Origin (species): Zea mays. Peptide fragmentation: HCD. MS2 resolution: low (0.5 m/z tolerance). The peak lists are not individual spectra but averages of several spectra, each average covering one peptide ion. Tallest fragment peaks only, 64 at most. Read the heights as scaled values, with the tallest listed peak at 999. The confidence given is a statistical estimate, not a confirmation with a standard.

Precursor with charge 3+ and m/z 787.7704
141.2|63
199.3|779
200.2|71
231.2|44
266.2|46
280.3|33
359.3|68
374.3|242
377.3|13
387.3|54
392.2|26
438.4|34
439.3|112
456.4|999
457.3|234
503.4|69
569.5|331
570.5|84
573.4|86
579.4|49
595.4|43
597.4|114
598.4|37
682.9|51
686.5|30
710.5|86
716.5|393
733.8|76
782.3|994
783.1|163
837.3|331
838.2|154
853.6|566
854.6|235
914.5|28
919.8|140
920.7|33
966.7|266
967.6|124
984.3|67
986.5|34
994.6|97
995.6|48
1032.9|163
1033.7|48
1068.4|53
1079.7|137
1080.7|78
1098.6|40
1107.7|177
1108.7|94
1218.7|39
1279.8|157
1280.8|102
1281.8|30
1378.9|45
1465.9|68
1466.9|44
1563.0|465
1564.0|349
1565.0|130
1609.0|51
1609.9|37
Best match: LLAPEFQPSVEALIHFLPPSR
How sure: 99%
Share of listed intensity explained: 64%
Backbone bonds with an ion: 15 of 20
Stretches of unproven order: F6-Q7, E11-A12, P19-R21
Peak assignments: a2 199.3 | b3-18 280.3 | y3 359.3 | b4-18 377.3 | y4-18 438.4 | y4-17 439.3 | y4 456.4 | y4+i 457.3 | y5 569.5 | y5+i 570.5 | b11-18(2+) 597.4 | y6 716.5 | y13(2+) 733.8 | y7 853.6 | y7+i 854.6 | y16(2+) 919.8 | y8 966.7 | y8+i 967.6 | y17(2+) 984.3 | y18(2+) 1032.9 | y19(2+) 1068.4 | y9 1079.7 | y9+i 1080.7 | y11 1279.8 | y11+i 1280.8 | y12 1378.9 | y13 1465.9 | y13+i 1466.9 | y14 1563.0 | y14+i 1564.0